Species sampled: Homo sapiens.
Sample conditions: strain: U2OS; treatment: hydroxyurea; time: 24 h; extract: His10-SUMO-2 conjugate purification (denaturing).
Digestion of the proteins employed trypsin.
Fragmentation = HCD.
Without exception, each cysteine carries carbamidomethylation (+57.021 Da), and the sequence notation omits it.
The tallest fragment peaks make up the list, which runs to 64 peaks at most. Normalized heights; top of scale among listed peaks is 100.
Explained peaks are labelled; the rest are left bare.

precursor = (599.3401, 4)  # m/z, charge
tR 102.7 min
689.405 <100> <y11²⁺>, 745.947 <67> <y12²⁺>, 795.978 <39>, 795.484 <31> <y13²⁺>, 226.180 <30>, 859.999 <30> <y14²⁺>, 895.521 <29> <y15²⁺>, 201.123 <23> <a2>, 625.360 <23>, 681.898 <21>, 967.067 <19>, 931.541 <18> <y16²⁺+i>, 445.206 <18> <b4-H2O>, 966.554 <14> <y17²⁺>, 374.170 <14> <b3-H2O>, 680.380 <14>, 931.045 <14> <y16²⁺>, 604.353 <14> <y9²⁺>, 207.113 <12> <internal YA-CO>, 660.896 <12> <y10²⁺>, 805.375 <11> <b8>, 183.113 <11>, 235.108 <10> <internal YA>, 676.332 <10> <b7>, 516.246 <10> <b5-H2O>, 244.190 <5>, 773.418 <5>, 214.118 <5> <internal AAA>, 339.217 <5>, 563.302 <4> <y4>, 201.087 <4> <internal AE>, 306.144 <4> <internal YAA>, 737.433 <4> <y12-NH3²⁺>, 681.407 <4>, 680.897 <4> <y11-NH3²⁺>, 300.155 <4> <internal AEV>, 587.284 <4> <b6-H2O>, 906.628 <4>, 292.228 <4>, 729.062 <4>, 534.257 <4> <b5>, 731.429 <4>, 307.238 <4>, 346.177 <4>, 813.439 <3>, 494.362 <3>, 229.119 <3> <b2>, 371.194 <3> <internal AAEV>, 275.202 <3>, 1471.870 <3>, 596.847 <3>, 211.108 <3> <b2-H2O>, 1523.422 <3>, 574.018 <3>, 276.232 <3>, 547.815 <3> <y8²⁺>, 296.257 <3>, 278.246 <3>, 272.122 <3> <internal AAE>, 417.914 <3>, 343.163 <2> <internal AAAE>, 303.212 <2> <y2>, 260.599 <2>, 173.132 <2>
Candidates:
* EVYAAAAEVLGLILRYVMERK, probability 0.90
Calculated mass: 2393.3141 Da; Mass error: +7.2 ppm; Explained intensity: 68%; Backbone bonds with an ion: 13 of 20; Protein: DNA-dependent protein kinase catalytic subunit (PRKDC, P78527); Residues: 2314-2334; Measured neutral mass: 2393.331 Da; Residues the ladder does not order: E1-V2, Y3-A4, L14-V17, M18-E19, R20-K21